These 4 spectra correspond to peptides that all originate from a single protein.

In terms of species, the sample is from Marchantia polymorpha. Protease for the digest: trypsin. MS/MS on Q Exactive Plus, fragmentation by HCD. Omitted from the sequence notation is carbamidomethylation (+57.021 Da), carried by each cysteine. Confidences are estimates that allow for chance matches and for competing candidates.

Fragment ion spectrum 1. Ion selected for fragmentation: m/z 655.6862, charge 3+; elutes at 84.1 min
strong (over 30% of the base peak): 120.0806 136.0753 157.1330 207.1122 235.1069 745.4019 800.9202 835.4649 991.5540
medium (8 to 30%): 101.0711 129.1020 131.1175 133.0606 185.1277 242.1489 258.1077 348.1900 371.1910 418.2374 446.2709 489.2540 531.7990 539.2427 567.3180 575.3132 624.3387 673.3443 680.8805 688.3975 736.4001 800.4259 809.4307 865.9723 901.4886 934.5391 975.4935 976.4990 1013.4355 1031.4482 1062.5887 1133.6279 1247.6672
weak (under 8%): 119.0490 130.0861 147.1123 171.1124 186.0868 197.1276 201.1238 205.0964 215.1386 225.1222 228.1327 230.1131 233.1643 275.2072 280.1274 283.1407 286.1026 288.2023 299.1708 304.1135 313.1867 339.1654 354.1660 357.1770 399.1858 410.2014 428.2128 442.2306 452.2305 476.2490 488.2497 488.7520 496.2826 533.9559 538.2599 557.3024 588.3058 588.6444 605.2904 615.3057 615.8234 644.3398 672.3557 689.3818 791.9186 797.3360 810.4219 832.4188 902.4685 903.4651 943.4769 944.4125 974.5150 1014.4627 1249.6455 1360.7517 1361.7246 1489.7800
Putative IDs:
1. YALQELNAAGVFLEGNKK, probability 99%
Interpreted peaks: 101.0711 Imm-Q, 120.0806 Imm-F, 129.1020 y1-H2O, 130.0861 y1-NH3, 136.0753 Imm-Y, 147.1123 y1, 157.1330 int(AL-CO), 185.1277 int(AL), 186.0868 int(NA), 207.1122 a2, 228.1327 int(LN), 230.1131 int(QE-CO), 235.1069 b2, 242.1489 int(LQ), 258.1077 int(QE), 275.2072 y2, 299.1708 int(LNA), 313.1867 int(ALQ), 339.1654 int(ELN-H2O), 348.1900 b3, 357.1770 int(ELN), 371.1910 int(LQE), 418.2374 y7++, 428.2128 int(ELNA), 442.2306 int(ALQE), 446.2709 y4, 476.2490 b4, 496.2826 y9++, 531.7990 y10++, 557.3024 y5-H2O, 567.3180 y11++, 575.3132 y5, 605.2904 b5, 615.8234 y12-NH3++, 624.3387 y12++, 680.8805 y13++, 688.3975 y6, 736.4001 y14-H2O++, 745.4019 y14++, 800.4259 y15-H2O++, 800.9202 y15-NH3++, 809.4307 y15++, 832.4188 b7, 835.4649 y7, 865.9723 y16++, 901.4886 y17++, 934.5391 y8, 991.5540 y9, 1062.5887 y10, 1133.6279 y11, 1247.6672 y12, 1360.7517 y13

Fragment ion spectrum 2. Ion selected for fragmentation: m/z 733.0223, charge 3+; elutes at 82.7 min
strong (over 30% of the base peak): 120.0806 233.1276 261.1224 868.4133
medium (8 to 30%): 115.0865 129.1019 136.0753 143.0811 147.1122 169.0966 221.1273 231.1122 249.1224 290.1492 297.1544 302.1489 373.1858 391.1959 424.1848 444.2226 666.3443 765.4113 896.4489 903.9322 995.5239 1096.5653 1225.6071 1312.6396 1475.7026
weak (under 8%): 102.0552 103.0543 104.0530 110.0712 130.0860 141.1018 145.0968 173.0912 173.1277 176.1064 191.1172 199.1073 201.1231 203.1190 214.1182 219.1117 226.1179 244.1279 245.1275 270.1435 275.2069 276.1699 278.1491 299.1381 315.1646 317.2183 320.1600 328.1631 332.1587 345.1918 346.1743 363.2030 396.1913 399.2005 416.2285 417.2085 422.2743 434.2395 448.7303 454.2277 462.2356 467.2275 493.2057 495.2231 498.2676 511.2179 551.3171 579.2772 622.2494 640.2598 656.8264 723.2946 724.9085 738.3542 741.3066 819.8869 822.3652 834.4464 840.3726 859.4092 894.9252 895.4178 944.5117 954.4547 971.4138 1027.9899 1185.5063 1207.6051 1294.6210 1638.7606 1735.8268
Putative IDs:
1. AAFTAPYYSETVMVDEFKK, probability 99%
Interpreted peaks: 102.0552 Imm-E, 104.0530 Imm-M, 115.0865 a2, 120.0806 Imm-F, 129.1019 y1-H2O, 130.0860 y1-NH3, 136.0753 Imm-Y, 141.1018 int(AP-CO), 143.0811 b2, 145.0968 int(TA-CO), 147.1122 y1, 169.0966 int(AP), 173.0912 int(TA), 173.1277 int(TV-CO), 191.1172 int(AF-CO), 201.1231 int(TV), 219.1117 int(AF), 221.1273 int(FT-CO), 231.1122 int(FT-H2O), 233.1276 int(PY-CO), 249.1224 int(FT), 261.1224 int(PY), 270.1435 int(TAP), 275.2069 y2, 276.1699 int(FK), 290.1492 b3, 302.1489 int(AFT-H2O), 320.1600 int(AFT), 332.1587 int(APY), 363.2030 a4, 373.1858 b4-H2O, 391.1959 b4, 417.2085 int(FTAP), 422.2743 y3, 424.1848 int(PYY), 434.2395 a5, 444.2226 b5-H2O, 448.7303 y7++, 462.2356 b5, 495.2231 int(APYY), 498.2676 y8++, 511.2179 int(PYYS), 551.3171 y4, 640.2598 int(PYYSE), 656.8264 y11++, 666.3443 y5, 738.3542 y12++, 741.3066 int(PYYSET), 765.4113 y6, 819.8869 y13++, 859.4092 y14-H2O++, 868.4133 y14++, 894.9252 y15-H2O++, 895.4178 y15-NH3++, 896.4489 y7, 903.9322 y15++, 954.4547 y16++, 995.5239 y8, 1027.9899 y17++, 1096.5653 y9, 1207.6051 y10-H2O, 1225.6071 y10, 1294.6210 y11-H2O, 1312.6396 y11, 1475.7026 y12, 1638.7606 y13, 1735.8268 y14

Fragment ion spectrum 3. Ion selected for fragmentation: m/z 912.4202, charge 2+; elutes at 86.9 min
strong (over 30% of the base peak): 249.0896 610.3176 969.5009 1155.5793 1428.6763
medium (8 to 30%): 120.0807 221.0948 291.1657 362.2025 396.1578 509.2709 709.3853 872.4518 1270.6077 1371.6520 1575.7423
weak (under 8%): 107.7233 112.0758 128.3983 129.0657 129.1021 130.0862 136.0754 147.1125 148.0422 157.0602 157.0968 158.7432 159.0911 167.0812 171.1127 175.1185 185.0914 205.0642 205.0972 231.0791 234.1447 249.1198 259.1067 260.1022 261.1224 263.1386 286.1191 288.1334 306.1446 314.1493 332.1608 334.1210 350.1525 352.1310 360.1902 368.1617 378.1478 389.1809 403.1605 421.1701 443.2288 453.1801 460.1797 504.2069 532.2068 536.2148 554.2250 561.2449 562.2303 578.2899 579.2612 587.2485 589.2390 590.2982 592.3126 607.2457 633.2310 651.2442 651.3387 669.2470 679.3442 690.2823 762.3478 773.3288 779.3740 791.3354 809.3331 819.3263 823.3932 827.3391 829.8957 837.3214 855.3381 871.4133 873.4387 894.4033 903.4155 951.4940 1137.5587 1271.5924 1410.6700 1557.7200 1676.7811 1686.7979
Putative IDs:
1. M[+15.9949]TFGTDWPYVTFAGSK, probability 99%
Interpreted peaks: 120.0807 Imm-F, 129.0657 int(AG), 129.1021 y1-H2O, 130.0862 y1-NH3, 136.0754 Imm-Y, 147.1125 y1, 159.0911 Imm-W, 185.0914 b2-CH4SO, 205.0972 int(FG), 221.0948 a2, 231.0791 b2-H2O, 234.1447 y2, 249.0896 b2, 261.1224 int(PY), 263.1386 int(YV), 288.1334 int(TFG-H2O), 291.1657 y3, 306.1446 int(TFG), 332.1608 b3-CH4SO, 360.1902 int(PYV), 362.2025 y4, 368.1617 a3, 378.1478 b3-H2O, 389.1809 b4-CH4SO, 396.1578 b3, 403.1605 int(TDW), 421.1701 int(FGTD), 453.1801 b4, 460.1797 int(GTDW), 509.2709 y5, 536.2148 b5-H2O, 554.2250 b5, 562.2303 int(DWPY), 578.2899 y10++, 592.3126 y6-H2O, 610.3176 y6, 651.2442 b6-H2O, 669.2470 b6, 679.3442 int(PYVTFA), 709.3853 y7, 779.3740 y14-H2O++, 791.3354 b7-CH4SO, 827.3391 a7, 829.8957 y15-H2O++, 837.3214 b7-H2O, 855.3381 b7, 872.4518 y8, 903.4155 p-H2O++, 951.4940 y9-H2O, 969.5009 y9, 1155.5793 y10, 1270.6077 y11, 1371.6520 y12, 1410.6700 y13-H2O, 1428.6763 y13, 1557.7200 y14-H2O, 1575.7423 y14, 1676.7811 y15

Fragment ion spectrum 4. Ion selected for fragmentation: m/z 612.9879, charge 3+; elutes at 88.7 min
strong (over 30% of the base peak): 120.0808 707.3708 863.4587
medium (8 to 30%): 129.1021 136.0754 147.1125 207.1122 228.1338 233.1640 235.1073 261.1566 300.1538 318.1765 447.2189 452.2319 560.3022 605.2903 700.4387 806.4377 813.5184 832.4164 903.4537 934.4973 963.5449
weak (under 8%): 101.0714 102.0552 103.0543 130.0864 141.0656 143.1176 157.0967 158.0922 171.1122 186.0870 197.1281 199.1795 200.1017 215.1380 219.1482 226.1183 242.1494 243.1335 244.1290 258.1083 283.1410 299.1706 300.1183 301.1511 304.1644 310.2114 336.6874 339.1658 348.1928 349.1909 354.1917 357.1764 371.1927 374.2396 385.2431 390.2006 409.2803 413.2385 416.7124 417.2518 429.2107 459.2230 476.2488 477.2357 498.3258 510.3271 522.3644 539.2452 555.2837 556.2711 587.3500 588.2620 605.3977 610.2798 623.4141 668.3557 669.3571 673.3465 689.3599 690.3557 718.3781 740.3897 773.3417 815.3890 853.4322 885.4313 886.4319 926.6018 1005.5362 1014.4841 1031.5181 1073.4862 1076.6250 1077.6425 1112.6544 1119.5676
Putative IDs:
1. YALQELNAAGVFLEGNK, probability 99%
Interpreted peaks: 101.0714 Imm-Q, 102.0552 Imm-E, 120.0808 Imm-F, 129.1021 y1-H2O, 130.0864 y1-NH3, 136.0754 Imm-Y, 147.1125 y1, 157.0967 int(GV), 158.0922 int(NA-CO), 186.0870 int(NA), 200.1017 int(AAG), 207.1122 a2, 215.1380 int(EL-CO), 228.1338 int(LN), 235.1073 b2, 242.1494 int(LQ), 243.1335 int(EL), 244.1290 y2-NH3, 258.1083 int(QE), 261.1566 y2, 299.1706 int(LNA), 301.1511 y3-NH3, 304.1644 int(GVF), 318.1765 y3, 339.1658 int(ELN-H2O), 348.1928 b3, 354.1917 y6++, 357.1764 int(ELN), 371.1927 int(LQE), 390.2006 int(FLE), 417.2518 int(GVFL), 429.2107 y4-H2O, 447.2189 y4, 459.2230 b4-NH3, 476.2488 b4, 560.3022 y5, 588.2620 b5-NH3, 605.2903 b5, 689.3599 y6-H2O, 707.3708 y6, 718.3781 b6, 806.4377 y7, 815.3890 b7-NH3, 832.4164 b7, 863.4587 y8, 886.4319 b8-NH3, 903.4537 b8, 934.4973 y9, 1005.5362 y10, 1014.4841 b10-NH3, 1031.5181 b10, 1119.5676 y11
Another precursor seems to contribute: LGELLLNVLNK, charge 2, m/z 613.38; its peaks: 171.1122 b2, 300.1538 b3, 374.2396 y3, 413.2385 b4, 587.3500 y5, 700.4387 y6, 813.5184 y7, 926.6018 y8

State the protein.
Amidohydrolase-related domain-containing protein (Mp_7g01790, A0AAF6BV55).

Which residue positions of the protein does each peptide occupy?
YALQELNAAGVFLEGNK (140-156), YALQELNAAGVFLEGNKK (140-157), AAFTAPYYSETVMVDEFKK (244-262), MTFGTDWPYVTFAGSK (288-303).

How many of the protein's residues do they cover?
The peptides cover 53 of the 338 residues, i.e. 16%.